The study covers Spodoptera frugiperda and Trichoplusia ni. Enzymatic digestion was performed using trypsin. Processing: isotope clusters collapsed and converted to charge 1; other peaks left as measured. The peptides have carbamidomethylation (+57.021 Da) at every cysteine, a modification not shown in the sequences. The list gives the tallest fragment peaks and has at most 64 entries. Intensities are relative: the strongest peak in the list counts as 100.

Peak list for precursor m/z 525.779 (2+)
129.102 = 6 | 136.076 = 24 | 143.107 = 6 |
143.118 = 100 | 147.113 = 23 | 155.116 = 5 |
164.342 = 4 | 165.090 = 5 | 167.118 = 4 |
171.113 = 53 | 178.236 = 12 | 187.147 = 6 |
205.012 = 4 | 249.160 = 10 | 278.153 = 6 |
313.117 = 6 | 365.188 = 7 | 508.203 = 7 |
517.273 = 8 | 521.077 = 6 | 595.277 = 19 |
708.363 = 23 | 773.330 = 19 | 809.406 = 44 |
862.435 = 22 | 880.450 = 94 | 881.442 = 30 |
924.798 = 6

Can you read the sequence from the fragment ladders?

Precursor neutral mass is 1049.543 Da (m/z 525.779, charge state 2+).

Start at 19.018 (water plus a proton) and follow the y series from the C-terminus:
y1 147.113: +128.095 = K
y2 278.153: +131.040 = M
y3 365.188: +87.035 = S
y5 595.277: +230.089 = a gap (could be E + T, or M + V, in either order)
y6 708.363: +113.086 = L/I
y7 809.406: +101.043 = T
y8 880.450: +71.044 = A
From: last y ion; to: whole peptide (MH+); difference: 170.10 = a gap (could be A + V, or G + L/I, in either order)

Partial sequence: <gap 170.10>ATL<gap 230.089>SMK. L is written for L/I.

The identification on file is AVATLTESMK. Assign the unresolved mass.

- AV: calculated 170.106, observed 170.10
- TE: calculated 230.090, observed 230.089
Total: 1049.543 Da calculated, 1049.543 Da from the precursor.

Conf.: secure
Assigned peaks: y1 +K (147.113), y2 +M (278.153), y3 +S (365.188), y5 +TE (595.277), y6 +L (708.363), y7 +T (809.406), y8 +A (880.450), b2 +AV (171.113), y1-H2O (129.102), y8-H2O (862.435), a2 (143.118), parent-NH3²⁺ (517.273)